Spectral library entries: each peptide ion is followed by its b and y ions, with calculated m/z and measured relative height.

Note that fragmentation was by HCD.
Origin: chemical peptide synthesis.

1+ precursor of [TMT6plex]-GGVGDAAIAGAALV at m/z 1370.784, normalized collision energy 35
```
- peak(287.19, 5) <b(1)>
- peak(344.21, 12) <b(2)>
- peak(443.28, 15) <b(3)>
- peak(500.30, 8) <b(4)>
- peak(615.33, 100) <b(5)>
- peak(686.37, 54) <b(6)>
- peak(757.40, 87) <b(7)>
- peak(870.49, 38) <b(8)>
- peak(941.53, 20) <b(9)>
- peak(998.55, 20) <b(10)>
- peak(1069.58, 16) <b(11)>
- peak(1140.62, 9) <b(12)>
- peak(1253.71, 2) <b(13)>
```

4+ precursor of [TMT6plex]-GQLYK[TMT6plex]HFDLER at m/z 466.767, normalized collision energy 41
```
- peak(175.12, 72) <y(1)>
- peak(287.19, 20) <b(1)>
- peak(304.16, 8) <y(2)>
- peak(408.70, 5) <y(6)++>
- peak(415.25, 100) <b(2)>
- peak(417.25, 66) <y(3)>
- peak(483.27, 6) <b(8)+++>
- peak(483.94, 2) <y(9)+++>
- peak(524.83, 69) <b(5)++>
- peak(528.33, 54) <b(3)>
- peak(532.27, 42) <y(4)>
- peak(587.33, 13) <y(7)++>
- peak(593.36, 6) <b(6)++>
- peak(668.86, 4) <y(8)++>
- peak(679.34, 48) <y(5)>
- peak(691.40, 20) <b(4)>
- peak(724.41, 2) <b(8)++>
- peak(725.41, 6) <y(9)++>
- peak(816.40, 17) <y(6)>
```

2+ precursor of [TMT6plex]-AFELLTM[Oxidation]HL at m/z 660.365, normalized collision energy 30
```
- peak(269.16, 100) <y(2)>
- peak(301.21, 8) <b(1)>
- peak(416.20, 18) <y(3)>
- peak(448.28, 5) <b(2)>
- peak(517.24, 11) <y(4)>
- peak(577.32, 26) <b(3)>
- peak(594.82, 45) <b(8)++>
- peak(630.33, 5) <y(5)>
- peak(690.40, 48) <b(4)>
- peak(743.41, 4) <y(6)>
- peak(803.49, 65) <b(5)>
- peak(872.45, 5) <y(7)>
- peak(904.53, 61) <b(6)>
- peak(1019.52, 3) <y(8)>
- peak(1051.57, 53) <b(7)>
```

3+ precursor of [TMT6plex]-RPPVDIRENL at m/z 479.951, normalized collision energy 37
```
- peak(132.10, 6) <y(1)>
- peak(193.64, 6) <b(1)++>
- peak(290.69, 2) <b(3)++>
- peak(340.23, 3) <b(4)++>
- peak(386.27, 5) <b(1)>
- peak(397.74, 100) <b(5)++>
- peak(454.28, 11) <b(6)++>
- peak(478.26, 2) <y(8)++>
- peak(526.79, 5) <y(9)++>
- peak(531.29, 17) <y(4)>
- peak(596.85, 2) <b(8)++>
- peak(644.37, 28) <y(5)>
- peak(759.40, 16) <y(6)>
- peak(794.47, 2) <b(5)>
- peak(858.47, 3) <y(7)>
- peak(955.52, 2) <y(8)>
- peak(1052.57, 3) <y(9)>
```

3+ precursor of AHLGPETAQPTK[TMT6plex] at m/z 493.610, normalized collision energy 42
```
- peak(209.10, 44) <b(2)>
- peak(238.63, 2) <b(5)++>
- peak(287.69, 15) <y(3)++>
- peak(303.16, 1) <b(6)++>
- peak(322.19, 38) <b(3)>
- peak(353.68, 4) <b(7)++>
- peak(376.28, 56) <y(1)>
- peak(379.21, 23) <b(4)>
- peak(477.32, 59) <y(2)>
- peak(574.38, 100) <y(3)>
- peak(605.30, 14) <b(6)>
- peak(702.43, 3) <y(4)>
- peak(706.35, 13) <b(7)>
- peak(777.39, 4) <b(8)>
```

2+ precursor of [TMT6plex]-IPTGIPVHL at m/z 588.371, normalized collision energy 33
```
- peak(269.16, 100) <y(2)>
- peak(343.25, 45) <b(1)>
- peak(368.23, 3) <y(3)>
- peak(440.31, 1) <b(2)>
- peak(465.28, 37) <y(4)>
- peak(522.82, 31) <b(8)++>
- peak(541.35, 2) <b(3)>
- peak(598.38, 25) <b(4)>
- peak(711.46, 80) <b(5)>
- peak(808.51, 7) <b(6)>
- peak(833.49, 13) <y(8)>
- peak(907.58, 65) <b(7)>
```

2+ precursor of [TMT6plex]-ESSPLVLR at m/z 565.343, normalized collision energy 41
```
- peak(175.12, 97) <y(1)>
- peak(288.20, 11) <y(2)>
- peak(359.21, 23) <b(1)>
- peak(387.27, 6) <y(3)>
- peak(446.24, 17) <b(2)>
- peak(500.36, 1) <y(4)>
- peak(533.28, 82) <b(3)>
- peak(597.41, 17) <y(5)>
- peak(630.33, 6) <b(4)>
- peak(684.44, 7) <y(6)>
- peak(743.41, 100) <b(5)>
- peak(771.47, 39) <y(7)>
- peak(842.48, 28) <b(6)>
```

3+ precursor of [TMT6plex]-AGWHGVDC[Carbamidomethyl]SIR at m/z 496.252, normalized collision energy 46
```
- peak(175.12, 65) <y(1)>
- peak(288.20, 7) <y(2)>
- peak(301.21, 51) <b(1)>
- peak(341.19, 26) <b(4)++>
- peak(358.23, 100) <b(2)>
- peak(369.70, 21) <b(5)++>
- peak(419.23, 3) <b(6)++>
- peak(472.22, 1) <y(8)++>
- peak(476.75, 8) <b(7)++>
- peak(535.27, 55) <y(4)>
- peak(544.31, 29) <b(3)>
- peak(650.29, 19) <y(5)>
- peak(681.37, 2) <b(4)>
- peak(749.36, 9) <y(6)>
- peak(806.38, 36) <y(7)>
- peak(943.44, 4) <y(8)>
```